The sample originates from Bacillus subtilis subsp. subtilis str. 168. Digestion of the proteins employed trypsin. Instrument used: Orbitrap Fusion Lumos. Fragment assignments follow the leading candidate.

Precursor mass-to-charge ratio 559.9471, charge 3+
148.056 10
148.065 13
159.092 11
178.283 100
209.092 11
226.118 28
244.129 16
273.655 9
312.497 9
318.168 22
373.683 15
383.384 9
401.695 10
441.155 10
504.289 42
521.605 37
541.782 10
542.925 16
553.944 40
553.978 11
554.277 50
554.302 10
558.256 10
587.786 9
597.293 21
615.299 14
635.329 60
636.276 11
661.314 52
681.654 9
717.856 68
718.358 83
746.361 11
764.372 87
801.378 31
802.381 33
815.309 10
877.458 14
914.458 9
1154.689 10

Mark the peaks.
y6 (764.372), y11++ M+1 (718.358), y11++ (717.856), y5 (635.329), y10++ (661.314), prec-NH3+++ (554.277), y4 (504.289), prec-H2O+++ (553.944), y12+++ (521.605), b6 (801.378), b2-H2O (226.118), y5++ (318.168), b5-H2O (597.293), b2 (244.129), y6-H2O++ (373.683), b5 (615.299), y7 (877.458), Imm-W (159.092), y6-H2O (746.361), LEEW internal (558.256), b7 (914.458)

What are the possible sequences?
- DKLEEWIEMSNRK	0.99